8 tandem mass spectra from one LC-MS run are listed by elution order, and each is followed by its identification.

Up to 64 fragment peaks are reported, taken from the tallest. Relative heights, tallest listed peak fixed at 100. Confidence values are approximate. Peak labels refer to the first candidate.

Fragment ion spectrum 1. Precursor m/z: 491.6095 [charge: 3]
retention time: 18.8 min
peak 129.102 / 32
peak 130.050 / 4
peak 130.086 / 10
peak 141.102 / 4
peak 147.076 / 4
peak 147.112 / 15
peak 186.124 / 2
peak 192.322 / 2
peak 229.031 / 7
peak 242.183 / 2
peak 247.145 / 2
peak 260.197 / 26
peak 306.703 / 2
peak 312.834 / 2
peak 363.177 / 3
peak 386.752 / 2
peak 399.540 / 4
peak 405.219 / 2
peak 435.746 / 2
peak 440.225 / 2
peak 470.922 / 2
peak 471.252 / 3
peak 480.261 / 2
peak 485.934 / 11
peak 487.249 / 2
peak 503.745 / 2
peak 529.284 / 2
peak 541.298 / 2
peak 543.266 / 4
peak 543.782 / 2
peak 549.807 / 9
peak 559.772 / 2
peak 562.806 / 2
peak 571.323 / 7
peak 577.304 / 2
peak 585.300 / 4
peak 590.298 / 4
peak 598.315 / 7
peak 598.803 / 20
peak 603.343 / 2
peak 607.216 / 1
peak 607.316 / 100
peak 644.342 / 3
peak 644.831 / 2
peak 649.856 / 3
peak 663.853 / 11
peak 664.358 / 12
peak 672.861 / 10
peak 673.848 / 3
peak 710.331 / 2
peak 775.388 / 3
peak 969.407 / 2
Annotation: 147.112 (y1) | 260.197 (y2) | 603.343 (y5) | 644.342 (y10²⁺) | 672.861 (y11²⁺) | 186.124 (b2) | 435.746 (b7²⁺) | 549.807 (b9²⁺) | 607.316 (b10²⁺) | 663.853 (b11²⁺) | 129.102 (y1-H2O) | 130.086 (y1-NH3) | 242.183 (y2-H2O) | 664.358 (y11-NH3²⁺) | 541.298 (b9-NH3²⁺) | 598.315 (b10-H2O²⁺) | 598.803 (b10-NH3²⁺) | 485.934 (prec-NH3³⁺)
Top hit: KGKERRDLDDLK (prob. 99%)
Mods: none; Elemental formula: C61H109N21O21; Calculated monoisotopic mass: 1471.8107 Da; Precursor error: -2.7 ppm; Protein match: Sodium/potassium-transporting ATPase subunit alpha-3 (ATP1A3, P13637); Residues: 15-26; Precursor neutral mass: 1471.807 Da; Residues the ladder does not order: K3-D7, L8-D9

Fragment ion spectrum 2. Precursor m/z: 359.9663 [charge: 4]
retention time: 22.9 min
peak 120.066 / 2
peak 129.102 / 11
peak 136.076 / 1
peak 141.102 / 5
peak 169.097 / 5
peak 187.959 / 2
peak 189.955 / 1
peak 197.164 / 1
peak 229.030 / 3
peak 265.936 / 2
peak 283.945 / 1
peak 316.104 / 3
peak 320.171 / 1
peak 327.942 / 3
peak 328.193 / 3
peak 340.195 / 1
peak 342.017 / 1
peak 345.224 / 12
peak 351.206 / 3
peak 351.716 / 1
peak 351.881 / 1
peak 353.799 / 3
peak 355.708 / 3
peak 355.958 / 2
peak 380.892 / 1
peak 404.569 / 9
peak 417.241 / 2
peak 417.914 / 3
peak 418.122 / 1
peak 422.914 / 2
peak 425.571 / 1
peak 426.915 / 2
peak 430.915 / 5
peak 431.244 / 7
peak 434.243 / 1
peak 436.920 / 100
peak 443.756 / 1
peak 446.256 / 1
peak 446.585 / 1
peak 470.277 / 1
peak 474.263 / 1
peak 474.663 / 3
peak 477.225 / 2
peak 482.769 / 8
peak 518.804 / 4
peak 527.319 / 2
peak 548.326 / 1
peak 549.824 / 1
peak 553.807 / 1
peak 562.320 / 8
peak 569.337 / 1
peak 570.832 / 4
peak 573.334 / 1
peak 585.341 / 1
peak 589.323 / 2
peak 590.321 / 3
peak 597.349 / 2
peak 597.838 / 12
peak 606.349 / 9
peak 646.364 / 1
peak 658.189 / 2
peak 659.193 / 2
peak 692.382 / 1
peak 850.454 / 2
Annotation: 345.224 (y3) | 573.334 (y5) | 527.319 (y9²⁺) | 351.881 (y9³⁺) | 570.832 (y10²⁺) | 380.892 (y10³⁺) | 606.349 (y11²⁺) | 404.569 (y11³⁺) | 436.920 (y12³⁺) | 327.942 (y12⁴⁺) | 328.193 (y3-NH3) | 470.277 (y8-NH3²⁺) | 518.804 (y9-NH3²⁺) | 562.320 (y10-NH3²⁺) | 597.349 (y11-H2O²⁺) | 597.838 (y11-NH3²⁺) | 646.364 (y12-NH3²⁺) | 355.708 (prec-NH3⁴⁺) | 141.102 (internal-PA-CO) | 169.097 (internal-PA) | 355.958 (prec-NH3⁴⁺ isotope)
Top hit: KPASPARRLDLRG (prob. 99%)
Mods: none; Elemental formula: C61H109N23O17; Calculated monoisotopic mass: 1435.8372 Da; Precursor error: -0.8 ppm; Protein match: Microtubule-associated protein 1A (MAP1A, P78559); Residues: 2614-2626; Precursor neutral mass: 1435.836 Da; Residues the ladder does not order: P5-R8, L9-D10, L11-G13

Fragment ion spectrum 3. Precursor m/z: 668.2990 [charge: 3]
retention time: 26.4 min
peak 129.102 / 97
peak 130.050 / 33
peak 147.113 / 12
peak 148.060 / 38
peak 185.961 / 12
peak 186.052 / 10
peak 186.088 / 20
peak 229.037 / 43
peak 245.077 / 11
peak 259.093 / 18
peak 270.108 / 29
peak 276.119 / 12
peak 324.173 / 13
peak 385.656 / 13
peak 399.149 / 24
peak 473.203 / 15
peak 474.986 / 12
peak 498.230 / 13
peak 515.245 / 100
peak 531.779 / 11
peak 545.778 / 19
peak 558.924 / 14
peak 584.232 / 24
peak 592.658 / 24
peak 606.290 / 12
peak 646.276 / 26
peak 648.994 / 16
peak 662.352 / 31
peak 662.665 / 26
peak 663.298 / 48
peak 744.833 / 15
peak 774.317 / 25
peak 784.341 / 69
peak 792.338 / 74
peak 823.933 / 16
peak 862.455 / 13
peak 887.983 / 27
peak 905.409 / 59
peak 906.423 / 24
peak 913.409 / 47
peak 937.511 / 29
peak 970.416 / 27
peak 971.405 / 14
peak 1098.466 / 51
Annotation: 148.060 (y1) | 276.119 (y2) | 663.298 (y6) | 792.338 (y7) | 905.409 (y8) | 744.833 (y14²⁺) | 515.245 (b5) | 784.341 (b8) | 970.416 (b10) | 1098.466 (b11) | 606.290 (b12²⁺) | 130.050 (y1-H2O) | 259.093 (y2-NH3) | 646.276 (y6-NH3) | 774.317 (y7-H2O) | 186.088 (internal-GQ) | 245.077 (internal-DE) | 270.108 (internal-PGD) | 399.149 (internal-EPGD) | 584.232 (internal-PGDEGQ)
Top hit: KAEGEPGDEGQLEDKGSQE (prob. 90%)
Mods: none; Elemental formula: C80H127N23O37; Calculated monoisotopic mass: 2001.8763 Da; Precursor error: -0.6 ppm; Protein match: Transcription elongation factor A protein-like 6 (TCEAL6, Q6IPX3); Residues: 49-67; Precursor neutral mass: 2001.875 Da; Residues the ladder does not order: K1-E5, P6-D8, E9-G10, D14-S17

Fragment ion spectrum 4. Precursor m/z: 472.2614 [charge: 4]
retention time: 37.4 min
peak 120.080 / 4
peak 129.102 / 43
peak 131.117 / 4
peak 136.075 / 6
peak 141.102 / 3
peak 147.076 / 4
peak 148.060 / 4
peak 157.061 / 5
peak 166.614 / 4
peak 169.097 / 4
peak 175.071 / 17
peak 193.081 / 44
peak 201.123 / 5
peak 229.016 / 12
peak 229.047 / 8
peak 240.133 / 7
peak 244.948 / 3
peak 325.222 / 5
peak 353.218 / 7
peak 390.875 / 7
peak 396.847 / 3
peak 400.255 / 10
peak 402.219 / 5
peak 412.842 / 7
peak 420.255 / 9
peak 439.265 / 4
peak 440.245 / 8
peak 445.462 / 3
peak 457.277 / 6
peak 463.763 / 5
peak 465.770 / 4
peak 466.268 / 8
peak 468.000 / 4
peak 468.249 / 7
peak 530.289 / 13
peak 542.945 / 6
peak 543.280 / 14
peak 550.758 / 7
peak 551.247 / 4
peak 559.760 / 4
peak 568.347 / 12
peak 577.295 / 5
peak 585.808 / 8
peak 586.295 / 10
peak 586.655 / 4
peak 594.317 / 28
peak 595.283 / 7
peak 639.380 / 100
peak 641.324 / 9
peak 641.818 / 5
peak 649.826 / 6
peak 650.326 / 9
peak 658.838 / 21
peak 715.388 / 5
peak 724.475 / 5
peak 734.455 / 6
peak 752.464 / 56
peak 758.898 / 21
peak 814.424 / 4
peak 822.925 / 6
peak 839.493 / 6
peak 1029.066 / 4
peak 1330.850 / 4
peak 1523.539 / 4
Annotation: 148.060 (y1) | 465.770 (y7²⁺) | 530.289 (y8²⁺) | 594.317 (y9²⁺) | 658.838 (y10²⁺) | 715.388 (y11²⁺) | 758.898 (y12²⁺) | 822.925 (y13²⁺) | 586.655 (y14³⁺) | 457.277 (b4) | 585.808 (y9-NH3²⁺) | 650.326 (y10-NH3²⁺) | 353.218 (b3-NH3) | 439.265 (b4-H2O) | 468.000 (prec-NH3⁴⁺) | 468.249 (prec-NH3⁴⁺ isotope)
Top hit: KLQSLEQEKGRWRVE (prob. 99%)
Mods: none; Elemental formula: C82H136N26O25; Calculated monoisotopic mass: 1885.0170 Da; Precursor error: -0.3 ppm; Protein match: Neurabin-2 (PPP1R9B, Q96SB3); Residues: 691-705; Precursor neutral mass: 1885.016 Da; Residues the ladder does not order: K9-V14
Further peaks fit a co-eluting peptide: KSLAPAAISS, charge 2, m/z 472.77; its peaks: 193.081 (y2) | 400.255 (b4) | 568.347 (b6) | 639.380 (b7) | 752.464 (b8) | 839.493 (b9)

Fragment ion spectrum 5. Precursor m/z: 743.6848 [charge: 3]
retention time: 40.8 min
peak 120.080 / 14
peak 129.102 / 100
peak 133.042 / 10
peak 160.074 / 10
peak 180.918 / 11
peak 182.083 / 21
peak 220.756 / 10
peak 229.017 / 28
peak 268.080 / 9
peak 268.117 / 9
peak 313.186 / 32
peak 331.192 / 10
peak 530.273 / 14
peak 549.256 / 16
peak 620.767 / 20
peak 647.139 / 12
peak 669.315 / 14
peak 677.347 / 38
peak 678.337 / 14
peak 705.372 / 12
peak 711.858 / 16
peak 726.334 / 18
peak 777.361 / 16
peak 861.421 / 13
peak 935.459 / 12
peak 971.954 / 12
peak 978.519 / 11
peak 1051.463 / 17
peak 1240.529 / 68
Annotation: 182.083 (y1) | 1240.529 (y10) | 620.767 (y10²⁺) | 530.273 (b4) | 677.347 (b5) | 861.421 (b7) | 971.954 (b16-H2O²⁺) | 313.186 (internal-PSK) | 120.080 (Imm-F) | 133.042 (Imm-C(cam))
Top hit: KC[Carbamidomethyl]QIFPSKPVSREDQC[Carbamidomethyl]SY (prob. 90%)
Mods: carbamidomethylation on C2 and carbamidomethylation on C16; Elemental formula: C95H149N27O31S2; Calculated monoisotopic mass: 2228.0354 Da; Precursor error: -1.3 ppm; Protein match: Protein cereblon (CRBN, Q96SW2); Residues: 204-221; Precursor neutral mass: 2228.033 Da; Residues the ladder does not order: K1-I4, P6-S7, P9-S17

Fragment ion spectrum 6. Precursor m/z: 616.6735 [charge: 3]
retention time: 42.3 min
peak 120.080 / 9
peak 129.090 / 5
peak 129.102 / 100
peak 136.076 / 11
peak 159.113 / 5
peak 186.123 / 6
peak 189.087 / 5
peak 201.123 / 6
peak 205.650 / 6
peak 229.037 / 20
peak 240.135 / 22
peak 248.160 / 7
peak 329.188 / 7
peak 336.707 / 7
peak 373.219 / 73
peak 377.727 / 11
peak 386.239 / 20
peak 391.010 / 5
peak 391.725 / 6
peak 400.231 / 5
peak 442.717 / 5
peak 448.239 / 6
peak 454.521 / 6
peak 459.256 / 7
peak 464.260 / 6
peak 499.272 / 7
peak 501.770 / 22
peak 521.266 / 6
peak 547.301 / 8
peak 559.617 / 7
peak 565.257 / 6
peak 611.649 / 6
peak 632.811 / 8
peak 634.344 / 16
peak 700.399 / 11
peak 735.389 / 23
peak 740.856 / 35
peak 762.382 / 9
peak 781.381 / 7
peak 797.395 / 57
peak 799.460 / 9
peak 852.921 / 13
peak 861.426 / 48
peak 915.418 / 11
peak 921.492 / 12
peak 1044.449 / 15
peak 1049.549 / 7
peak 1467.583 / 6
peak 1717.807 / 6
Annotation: 248.160 (y2) | 448.239 (y4) | 547.301 (y5) | 634.344 (y6) | 735.389 (y7) | 921.492 (y9) | 1049.549 (y10) | 700.399 (b6) | 799.460 (b7) | 400.231 (b7²⁺) | 464.260 (b8²⁺) | 391.725 (b7-NH3²⁺) | 499.272 (b9-NH3²⁺)
Top hit: KTKENVVQSVTSVAEKT (prob. 99%)
Mods: none; Elemental formula: C78H138N22O29; Calculated monoisotopic mass: 1847.0000 Da; Precursor error: -0.7 ppm; Protein match: Gamma-synuclein (SNCG, O76070); Residues: 43-59; Precursor neutral mass: 1846.999 Da; Residues the ladder does not order: K1-V6, S9-V10, A14-E15, K16-T17

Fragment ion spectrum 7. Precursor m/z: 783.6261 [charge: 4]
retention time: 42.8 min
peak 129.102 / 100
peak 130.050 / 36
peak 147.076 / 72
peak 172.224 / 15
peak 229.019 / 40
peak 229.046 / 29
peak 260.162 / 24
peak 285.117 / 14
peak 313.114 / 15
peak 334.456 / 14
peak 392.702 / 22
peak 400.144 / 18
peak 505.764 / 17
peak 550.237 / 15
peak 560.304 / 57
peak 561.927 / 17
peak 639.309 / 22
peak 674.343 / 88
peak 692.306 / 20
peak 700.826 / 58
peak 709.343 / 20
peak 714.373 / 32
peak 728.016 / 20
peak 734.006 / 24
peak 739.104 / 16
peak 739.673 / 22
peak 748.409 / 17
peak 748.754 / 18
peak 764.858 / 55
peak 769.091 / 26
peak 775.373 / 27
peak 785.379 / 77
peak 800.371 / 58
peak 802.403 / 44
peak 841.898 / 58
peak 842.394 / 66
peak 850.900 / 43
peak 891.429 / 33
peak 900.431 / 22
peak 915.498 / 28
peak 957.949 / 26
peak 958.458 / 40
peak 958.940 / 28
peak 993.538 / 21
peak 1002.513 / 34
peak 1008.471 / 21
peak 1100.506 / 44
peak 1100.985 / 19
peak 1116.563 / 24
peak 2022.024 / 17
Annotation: 147.076 (y1) | 260.162 (y2) | 560.304 (y5) | 674.343 (y6) | 802.403 (y7) | 915.498 (y8) | 1002.513 (y9) | 1116.563 (y10) | 714.373 (b6) | 505.764 (b9²⁺) | 700.826 (b12²⁺) | 764.858 (b13²⁺) | 800.371 (b14²⁺) | 850.900 (b15²⁺) | 900.431 (b16²⁺) | 957.949 (b17²⁺) | 1008.471 (b18²⁺) | 739.673 (b20³⁺) | 130.050 (y1-NH3) | 785.379 (y7-NH3) | 392.702 (y7-H2O²⁺) | 692.306 (b12-NH3²⁺) | 841.898 (b15-H2O²⁺) | 842.394 (b15-NH3²⁺) | 891.429 (b16-H2O²⁺) | 1100.506 (b20-NH3²⁺) | 958.458 (b17²⁺ isotope)
Top hit: KQEAKEPAQC[Carbamidomethyl]TEQATVDTNSLQNGDKLQ (prob. 99%)
Mods: carbamidomethylation on C10; Elemental formula: C127H211N39O51S; Calculated monoisotopic mass: 3130.4837 Da; Precursor error: -2.7 ppm; Protein match: Breast carcinoma-amplified sequence 1 (BCAS1, O75363); Residues: 516-543; Precursor neutral mass: 3130.475 Da; Residues the ladder does not order: K1-E6, P7-Q9, C10-E12, G24-K26

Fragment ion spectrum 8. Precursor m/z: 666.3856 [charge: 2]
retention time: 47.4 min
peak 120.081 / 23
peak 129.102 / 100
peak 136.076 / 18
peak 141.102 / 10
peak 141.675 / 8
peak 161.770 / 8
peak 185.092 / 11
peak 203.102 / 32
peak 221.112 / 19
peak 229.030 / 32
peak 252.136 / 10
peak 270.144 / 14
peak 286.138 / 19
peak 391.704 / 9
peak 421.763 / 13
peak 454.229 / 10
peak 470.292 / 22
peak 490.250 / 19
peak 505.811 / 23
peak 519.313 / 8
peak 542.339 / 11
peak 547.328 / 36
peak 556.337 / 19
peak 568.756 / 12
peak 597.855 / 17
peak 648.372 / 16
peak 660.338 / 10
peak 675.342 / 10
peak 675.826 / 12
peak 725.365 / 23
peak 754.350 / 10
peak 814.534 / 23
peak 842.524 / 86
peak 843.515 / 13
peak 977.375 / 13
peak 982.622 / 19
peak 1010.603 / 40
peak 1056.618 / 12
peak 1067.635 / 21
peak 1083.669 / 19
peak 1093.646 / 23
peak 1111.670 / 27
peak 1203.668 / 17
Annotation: 221.112 (y2) | 490.250 (y5) | 1056.618 (y10) | 1203.668 (y11) | 519.313 (b4) | 842.524 (b7) | 421.763 (b7²⁺) | 470.292 (b8²⁺) | 1010.603 (b9) | 505.811 (b9²⁺) | 1111.670 (b10) | 556.337 (b10²⁺) | 203.102 (y2-H2O) | 1093.646 (b10-H2O) | 547.328 (b10-H2O²⁺) | 597.855 (b11-H2O²⁺) | 814.534 (a7) | 982.622 (a9) | 1083.669 (a10) | 252.136 (internal-PAT-H2O) | 270.144 (internal-PAT) | 120.081 (Imm-F)
Top hit: KFSRPLLPATTT (prob. 99%)
Mods: none; Elemental formula: C61H102N16O17; Calculated monoisotopic mass: 1330.7609 Da; Precursor error: -3.2 ppm; Protein match: PH and SEC7 domain-containing protein 3 (PSD3, Q9NYI0); Residues: 914-925; Precursor neutral mass: 1330.757 Da; Residues the ladder does not order: S3-R4, P5-L7

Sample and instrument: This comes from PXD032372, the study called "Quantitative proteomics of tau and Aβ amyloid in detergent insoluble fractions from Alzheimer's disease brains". Species of origin: Homo sapiens. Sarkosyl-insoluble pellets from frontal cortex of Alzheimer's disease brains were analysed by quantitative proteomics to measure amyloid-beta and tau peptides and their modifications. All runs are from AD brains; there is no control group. Conditions of this sample: material: frontal cortex; clinical group: Alzheimer's disease. The sample was digested using Lys-N. Instrument: Orbitrap Eclipse, HCD.